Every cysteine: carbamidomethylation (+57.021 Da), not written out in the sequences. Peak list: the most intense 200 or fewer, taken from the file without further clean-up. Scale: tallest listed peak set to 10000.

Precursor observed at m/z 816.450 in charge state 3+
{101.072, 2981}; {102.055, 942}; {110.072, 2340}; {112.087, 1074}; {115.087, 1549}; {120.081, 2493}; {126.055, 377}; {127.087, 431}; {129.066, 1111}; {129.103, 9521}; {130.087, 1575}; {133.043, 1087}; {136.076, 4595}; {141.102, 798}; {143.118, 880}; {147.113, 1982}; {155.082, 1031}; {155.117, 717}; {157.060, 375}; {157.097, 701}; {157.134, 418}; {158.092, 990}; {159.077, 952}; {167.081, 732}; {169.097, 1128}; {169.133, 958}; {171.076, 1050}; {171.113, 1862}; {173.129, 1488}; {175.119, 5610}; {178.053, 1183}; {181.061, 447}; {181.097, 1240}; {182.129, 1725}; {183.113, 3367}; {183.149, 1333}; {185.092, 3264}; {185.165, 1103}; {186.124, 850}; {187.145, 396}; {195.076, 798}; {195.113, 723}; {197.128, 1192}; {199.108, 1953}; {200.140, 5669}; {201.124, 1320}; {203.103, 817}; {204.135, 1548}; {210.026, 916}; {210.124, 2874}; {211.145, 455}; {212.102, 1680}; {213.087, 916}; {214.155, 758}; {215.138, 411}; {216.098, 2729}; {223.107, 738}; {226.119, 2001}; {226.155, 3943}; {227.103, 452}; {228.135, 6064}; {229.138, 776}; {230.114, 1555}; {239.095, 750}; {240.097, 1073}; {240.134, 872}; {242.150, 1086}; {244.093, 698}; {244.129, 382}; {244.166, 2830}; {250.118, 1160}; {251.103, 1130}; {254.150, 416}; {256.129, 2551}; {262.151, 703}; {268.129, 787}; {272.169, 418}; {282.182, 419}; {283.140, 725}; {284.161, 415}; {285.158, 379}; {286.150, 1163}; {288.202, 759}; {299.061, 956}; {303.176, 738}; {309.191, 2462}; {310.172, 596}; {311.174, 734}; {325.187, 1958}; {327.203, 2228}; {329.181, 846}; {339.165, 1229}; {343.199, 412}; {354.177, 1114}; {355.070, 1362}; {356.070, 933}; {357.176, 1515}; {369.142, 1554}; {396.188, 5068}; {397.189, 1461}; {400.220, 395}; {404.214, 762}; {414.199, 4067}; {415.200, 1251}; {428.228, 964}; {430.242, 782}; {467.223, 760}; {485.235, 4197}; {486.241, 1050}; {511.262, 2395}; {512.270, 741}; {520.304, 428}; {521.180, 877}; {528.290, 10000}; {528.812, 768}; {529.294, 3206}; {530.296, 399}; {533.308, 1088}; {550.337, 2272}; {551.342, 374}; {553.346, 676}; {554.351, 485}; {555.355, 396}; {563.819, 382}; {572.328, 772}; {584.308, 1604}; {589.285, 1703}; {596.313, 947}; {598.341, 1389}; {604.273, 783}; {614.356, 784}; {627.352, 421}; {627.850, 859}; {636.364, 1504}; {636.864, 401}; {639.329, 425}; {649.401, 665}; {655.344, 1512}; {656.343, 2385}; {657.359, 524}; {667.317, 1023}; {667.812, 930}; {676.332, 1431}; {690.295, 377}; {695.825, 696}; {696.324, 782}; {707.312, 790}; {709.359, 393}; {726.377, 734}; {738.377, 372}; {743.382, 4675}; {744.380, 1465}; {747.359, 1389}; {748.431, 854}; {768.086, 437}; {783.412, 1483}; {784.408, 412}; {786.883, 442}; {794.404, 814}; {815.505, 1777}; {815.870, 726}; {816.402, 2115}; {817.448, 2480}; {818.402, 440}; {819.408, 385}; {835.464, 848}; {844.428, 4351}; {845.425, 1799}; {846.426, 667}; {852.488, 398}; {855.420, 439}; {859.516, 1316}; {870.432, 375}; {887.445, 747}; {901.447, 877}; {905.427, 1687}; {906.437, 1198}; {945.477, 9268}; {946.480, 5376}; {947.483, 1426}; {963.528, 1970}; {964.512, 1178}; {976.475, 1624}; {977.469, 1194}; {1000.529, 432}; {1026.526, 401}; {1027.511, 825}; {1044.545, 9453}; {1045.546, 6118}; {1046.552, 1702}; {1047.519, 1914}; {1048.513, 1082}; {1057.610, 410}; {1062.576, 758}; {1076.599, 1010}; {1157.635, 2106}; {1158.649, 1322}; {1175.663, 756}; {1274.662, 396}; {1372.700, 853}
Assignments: 175.119 = y_1+, 303.176 = y_2+, 528.290 = y_4+, 656.343 = y_5+, 743.382 = y_6+, 844.428 = y_7+, 945.477 = y_8+, 1044.545 = y_9+, 1157.635 = y_10+, 228.135 = b_2+, 327.203 = b_3+, 649.401 = b_6+, 158.092 = y_1-NH3+, 286.150 = y_2-NH3+, 511.262 = y_4-NH3+, 1026.526 = y_9-H2O+, 1027.511 = y_9-NH3+, 210.124 = b_2-H2O+, 309.191 = b_3-H2O+, 1057.610 = b_10-H2O+, 101.072 = a_1+, 200.140 = a_2+, 311.174 = int(SQI-H2O), 329.181 = int(SQI), 354.177 = int(QPQ), 414.199 = int(PTSQ), 112.087 = immonium R-NH3, 229.138 = b_2+ 13C, 415.200 = int(PTSQ) 13C, 512.270 = y_4-NH3+ 13C, 529.294 = y_4+ 13C, 530.296 = y_4+ 13C2, 744.380 = y_6+ 13C, 845.425 = y_7+ 13C, 846.426 = y_7+ 13C2, 946.480 = y_8+ 13C, 947.483 = y_8+ 13C2, 1045.546 = y_9+ 13C, 1046.552 = y_9+ 13C2
Proposed sequence: QVVPKPIN(deam)PTSQIVTTSQPQQR [0.50]; QVVPKPINPTSQIVTTSQPQQR picked at isotope +1 [0.40]; QVVPKPINPTSQ(deam)IVTTSQPQQR [0.10]
Protein: Protein lin-54 homolog (LIN54, Q6MZP7) | Position in protein: 414-435 | Protein's organism: Homo sapiens

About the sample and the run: Sampled organism(s): Homo sapiens. Sample conditions: material: peripheral blood mononuclear cells; treatment: untreated control; extract: nuclear proteins; method: Q Exactive LC-MS/MS. Digestion: trypsin. Tandem mass spectra were obtained by HCD.